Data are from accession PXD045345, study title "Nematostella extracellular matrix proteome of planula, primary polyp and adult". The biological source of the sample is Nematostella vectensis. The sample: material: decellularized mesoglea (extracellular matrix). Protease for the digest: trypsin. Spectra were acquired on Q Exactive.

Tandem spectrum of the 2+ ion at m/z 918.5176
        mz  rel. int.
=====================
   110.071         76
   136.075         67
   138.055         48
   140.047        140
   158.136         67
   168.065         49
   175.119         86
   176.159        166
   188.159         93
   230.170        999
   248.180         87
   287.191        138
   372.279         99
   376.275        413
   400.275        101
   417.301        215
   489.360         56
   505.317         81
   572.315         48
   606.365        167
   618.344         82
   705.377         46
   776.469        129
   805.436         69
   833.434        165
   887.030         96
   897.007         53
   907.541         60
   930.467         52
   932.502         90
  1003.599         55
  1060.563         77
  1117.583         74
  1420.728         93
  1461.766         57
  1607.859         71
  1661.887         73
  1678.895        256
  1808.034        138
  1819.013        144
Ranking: {"(+229.16)-GIW(+31.99)SQVQGITEK(+229.16)": 0.90}
Molecular formula: C76[13C]8H136N18[15N]2O25
Calculated mass: 1835.0195 Da
Share of listed intensity explained: 55%
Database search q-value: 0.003
Source protein: Stalled ribosome sensor GCN1-like N-terminal domain-containing protein (NEMVEDRAFT_v1g20230, A7SAH2)
Residues: 69-80
Taxon: Nematostella vectensis
Residues the ladder does not order: none
Peak annotations: 230.170 tag ion, 287.191 b(1), 372.279 a(2), 376.275 y(1), 400.275 b(2), 505.317 y(2), 606.365 y(3), 618.344 b(3), 705.377 b(4), 776.469 y(5), 805.436 a(5), 833.434 b(5), 932.502 b(6), 1003.599 y(7), 1060.563 b(7), 1117.583 b(8)